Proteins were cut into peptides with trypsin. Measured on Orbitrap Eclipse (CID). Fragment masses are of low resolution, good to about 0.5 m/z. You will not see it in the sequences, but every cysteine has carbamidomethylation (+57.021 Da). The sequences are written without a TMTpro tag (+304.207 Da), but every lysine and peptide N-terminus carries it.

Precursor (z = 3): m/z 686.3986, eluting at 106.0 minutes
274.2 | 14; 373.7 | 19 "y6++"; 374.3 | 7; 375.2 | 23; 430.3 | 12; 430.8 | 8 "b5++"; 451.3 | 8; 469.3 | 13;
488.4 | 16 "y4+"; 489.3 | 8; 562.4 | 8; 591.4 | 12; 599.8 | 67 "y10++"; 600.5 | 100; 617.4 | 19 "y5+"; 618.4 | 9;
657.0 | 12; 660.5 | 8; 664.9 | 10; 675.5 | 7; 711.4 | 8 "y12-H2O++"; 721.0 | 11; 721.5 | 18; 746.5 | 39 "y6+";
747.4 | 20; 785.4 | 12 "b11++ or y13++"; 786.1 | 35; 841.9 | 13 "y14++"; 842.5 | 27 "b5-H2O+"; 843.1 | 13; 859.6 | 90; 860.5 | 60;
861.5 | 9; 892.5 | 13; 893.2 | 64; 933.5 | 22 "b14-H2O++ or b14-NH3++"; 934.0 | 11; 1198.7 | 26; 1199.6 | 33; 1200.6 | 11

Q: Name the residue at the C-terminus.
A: The residue is arginine (R).

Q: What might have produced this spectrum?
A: ALEEILQLPEESLIR (high, 99%)